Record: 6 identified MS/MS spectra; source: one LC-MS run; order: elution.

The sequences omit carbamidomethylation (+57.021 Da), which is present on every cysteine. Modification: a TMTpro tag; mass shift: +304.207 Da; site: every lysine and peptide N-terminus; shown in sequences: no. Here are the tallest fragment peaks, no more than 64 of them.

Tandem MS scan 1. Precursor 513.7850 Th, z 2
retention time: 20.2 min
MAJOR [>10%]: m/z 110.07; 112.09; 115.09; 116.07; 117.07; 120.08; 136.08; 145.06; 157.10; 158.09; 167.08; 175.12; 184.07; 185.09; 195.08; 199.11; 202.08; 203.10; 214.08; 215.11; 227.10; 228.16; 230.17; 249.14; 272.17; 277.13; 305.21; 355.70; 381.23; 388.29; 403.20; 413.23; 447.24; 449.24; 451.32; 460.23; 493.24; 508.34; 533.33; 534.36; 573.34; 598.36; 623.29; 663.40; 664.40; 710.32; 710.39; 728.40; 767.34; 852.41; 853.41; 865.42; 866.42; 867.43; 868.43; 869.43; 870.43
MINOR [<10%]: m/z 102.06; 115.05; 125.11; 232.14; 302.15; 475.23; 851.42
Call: LDSSSGR via the M+1 peak (0.90)
Chemical formula: C35[13C]7H73N11[15N]2O16
Share of listed intensity explained: 23%
Observed mass: 1025.555 Da (M+1 peak)
Assigned peaks: 175.12 (y1+) | 232.14 (y2+) | 493.24 (y5+) | 533.33 (b2+) | 158.09 (y1-NH3+) | 215.11 (y2-NH3+) | 302.15 (y3-NH3+) | 475.23 (y5-H2O+) | 112.09 (immonium R-NH3) | 305.21 (cleaved tag)

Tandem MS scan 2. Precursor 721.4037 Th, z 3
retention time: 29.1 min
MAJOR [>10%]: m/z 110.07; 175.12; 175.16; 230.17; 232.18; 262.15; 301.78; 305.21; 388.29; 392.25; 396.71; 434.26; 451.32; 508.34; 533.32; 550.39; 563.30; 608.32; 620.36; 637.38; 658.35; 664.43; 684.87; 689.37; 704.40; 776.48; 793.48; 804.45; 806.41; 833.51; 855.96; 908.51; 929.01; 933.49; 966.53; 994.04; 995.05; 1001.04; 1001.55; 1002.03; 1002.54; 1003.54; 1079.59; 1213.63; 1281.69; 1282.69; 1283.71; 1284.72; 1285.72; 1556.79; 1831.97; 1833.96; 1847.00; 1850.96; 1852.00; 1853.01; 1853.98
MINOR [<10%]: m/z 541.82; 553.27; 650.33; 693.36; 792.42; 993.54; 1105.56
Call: EESKGNDENVK via the M+1 peak (0.99)
Chemical formula: C73[13C]21H156N18[15N]6O32
Share of listed intensity explained: 24%
Observed mass: 2161.189 Da (M+1 peak)
Assigned peaks: 451.32 (y1+) | 550.39 (y2+) | 664.43 (y3+) | 793.48 (y4+) | 908.51 (y5+) | 434.26 (b1+) | 563.30 (b2+) | 650.33 (b3+) | 541.82 (b4++) | 684.87 (b7++) | 806.41 (b9++) | 855.96 (b10++) | 305.21 (cleaved tag)

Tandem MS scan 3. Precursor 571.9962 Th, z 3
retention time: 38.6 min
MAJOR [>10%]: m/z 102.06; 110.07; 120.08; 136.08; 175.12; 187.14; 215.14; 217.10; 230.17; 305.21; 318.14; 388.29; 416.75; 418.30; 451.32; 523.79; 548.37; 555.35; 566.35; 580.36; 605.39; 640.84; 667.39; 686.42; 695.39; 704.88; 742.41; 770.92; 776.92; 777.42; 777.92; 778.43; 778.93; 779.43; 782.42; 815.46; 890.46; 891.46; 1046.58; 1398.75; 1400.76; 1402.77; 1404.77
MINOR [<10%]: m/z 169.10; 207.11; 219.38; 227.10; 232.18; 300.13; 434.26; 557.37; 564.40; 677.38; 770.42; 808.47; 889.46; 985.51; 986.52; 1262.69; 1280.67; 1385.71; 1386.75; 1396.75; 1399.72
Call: LREEVDSEK via the M+1 peak (0.99)
Chemical formula: C61[13C]14H127N15[15N]4O25
Share of listed intensity explained: 28%
Observed mass: 1712.967 Da (M+1 peak)
Assigned peaks: 451.32 (y1+) | 580.36 (y2+) | 667.39 (y3+) | 782.42 (y4+) | 418.30 (b1+) | 416.75 (b4++) | 1046.58 (b6+) | 523.79 (b6++) | 557.37 (b2-NH3+) | 686.42 (b3-NH3+) | 815.46 (b4-NH3+) | 102.06 (immonium E) | 305.21 (cleaved tag)

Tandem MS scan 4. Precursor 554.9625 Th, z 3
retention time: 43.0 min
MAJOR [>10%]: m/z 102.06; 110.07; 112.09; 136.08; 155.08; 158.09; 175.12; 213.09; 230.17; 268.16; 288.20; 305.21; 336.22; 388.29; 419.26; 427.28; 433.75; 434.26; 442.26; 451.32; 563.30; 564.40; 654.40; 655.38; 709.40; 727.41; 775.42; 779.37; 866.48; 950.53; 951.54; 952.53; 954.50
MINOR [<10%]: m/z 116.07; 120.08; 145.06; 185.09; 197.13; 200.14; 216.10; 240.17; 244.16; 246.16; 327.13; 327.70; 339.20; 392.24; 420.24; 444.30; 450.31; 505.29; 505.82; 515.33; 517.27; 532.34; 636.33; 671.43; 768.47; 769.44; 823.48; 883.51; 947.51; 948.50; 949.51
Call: EETDPDNILRR via the M+1 peak (0.99)
Chemical formula: C63[13C]7H117N19[15N]2O25
Share of listed intensity explained: 48%
Observed mass: 1661.866 Da (M+1 peak)
Assigned peaks: 175.12 (y1+) | 444.30 (y3+) | 671.43 (y5+) | 336.22 (y5++) | 883.51 (y7+) | 442.26 (y7++) | 434.26 (b1+) | 563.30 (b2+) | 779.37 (b4+) | 158.09 (y1-NH3+) | 427.28 (y3-NH3+) | 654.40 (y5-NH3+) | 327.70 (y5-NH3++) | 866.48 (y7-NH3+) | 433.75 (y7-NH3++) | 185.09 (int. DP-CO) | 213.09 (int. DP) | 327.13 (int. PDN) | 709.40 (int. PDNILR) | 102.06 (immonium E) | 112.09 (immonium R-NH3) | 305.21 (cleaved tag)

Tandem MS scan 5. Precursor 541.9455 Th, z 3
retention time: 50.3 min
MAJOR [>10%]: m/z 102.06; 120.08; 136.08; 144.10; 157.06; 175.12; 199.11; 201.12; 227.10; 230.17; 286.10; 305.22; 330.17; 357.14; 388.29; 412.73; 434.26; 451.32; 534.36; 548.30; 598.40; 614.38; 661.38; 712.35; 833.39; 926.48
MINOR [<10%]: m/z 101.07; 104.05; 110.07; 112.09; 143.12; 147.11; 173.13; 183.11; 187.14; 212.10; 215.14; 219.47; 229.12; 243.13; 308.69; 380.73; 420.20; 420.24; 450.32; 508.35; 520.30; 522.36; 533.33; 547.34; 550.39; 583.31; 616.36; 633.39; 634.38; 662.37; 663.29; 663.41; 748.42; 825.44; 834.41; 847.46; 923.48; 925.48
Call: ENIEGLNEMNR via the M+1 peak (0.99)
Chemical formula: C60[13C]7H112N18[15N]2O24S
Share of listed intensity explained: 26%
Observed mass: 1622.815 Da (M+1 peak)
Assigned peaks: 175.12 (y1+) | 420.20 (y3+) | 663.29 (y5+) | 833.39 (y7+) | 434.26 (b1+) | 548.30 (b2+) | 661.38 (b3+) | 847.46 (b5+) | 520.30 (a2+) | 633.39 (a3+) | 102.06 (immonium E) | 104.05 (immonium M) | 112.09 (immonium R-NH3) | 305.22 (cleaved tag)

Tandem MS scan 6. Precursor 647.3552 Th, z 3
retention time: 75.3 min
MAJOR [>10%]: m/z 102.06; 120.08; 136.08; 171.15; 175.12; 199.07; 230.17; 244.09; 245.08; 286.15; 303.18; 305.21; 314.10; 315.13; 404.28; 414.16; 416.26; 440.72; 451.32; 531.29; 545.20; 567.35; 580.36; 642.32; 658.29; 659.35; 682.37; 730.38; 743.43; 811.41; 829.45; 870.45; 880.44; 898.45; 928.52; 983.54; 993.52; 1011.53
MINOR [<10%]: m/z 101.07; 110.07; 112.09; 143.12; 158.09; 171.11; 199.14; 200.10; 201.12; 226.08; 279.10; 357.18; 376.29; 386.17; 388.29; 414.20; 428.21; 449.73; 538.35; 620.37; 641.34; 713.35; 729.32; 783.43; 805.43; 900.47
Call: VYDESLVVAQDLQR via the M+1 peak (0.99)
Chemical formula: C79[13C]7H140N20[15N]2O28
Share of listed intensity explained: 80%
Observed mass: 1939.044 Da (M+1 peak)
Assigned peaks: 175.12 (y1+) | 303.18 (y2+) | 416.26 (y3+) | 531.29 (y4+) | 659.35 (y5+) | 730.38 (y6+) | 829.45 (y7+) | 928.52 (y8+) | 404.28 (b1+) | 567.35 (b2+) | 682.37 (b3+) | 811.41 (b4+) | 898.45 (b5+) | 1011.53 (b6+) | 158.09 (y1-NH3+) | 286.15 (y2-NH3+) | 642.32 (y5-NH3+) | 713.35 (y6-NH3+) | 880.44 (b5-H2O+) | 993.52 (b6-H2O+) | 376.29 (a1+) | 870.45 (a5+) | 983.54 (a6+) | 641.34 (parent-NH3+++) | 143.12 (int. VA-CO) | 171.11 (int. VA) | 171.15 (int. VV-CO) | 199.14 (int. VV) | 200.10 (int. AQ) | 201.12 (int. SL) | 244.09 (int. QD) | 245.08 (int. DE) | 279.10 (int. YD) | 315.13 (int. AQD) | 357.18 (int. QDL) | 414.20 (int. VAQD) | 428.21 (int. AQDL) | 101.07 (immonium Q) | 102.06 (immonium E) | 112.09 (immonium R-NH3) | 136.08 (immonium Y) | 305.21 (cleaved tag)

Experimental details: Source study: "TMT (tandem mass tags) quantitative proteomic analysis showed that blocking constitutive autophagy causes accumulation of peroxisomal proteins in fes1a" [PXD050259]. Species sampled: Arabidopsis thaliana. Sample conditions: material: seedlings; medium: MS solid medium. The enzyme used for digestion was trypsin. Instrument and fragmentation method: Q Exactive HF, HCD.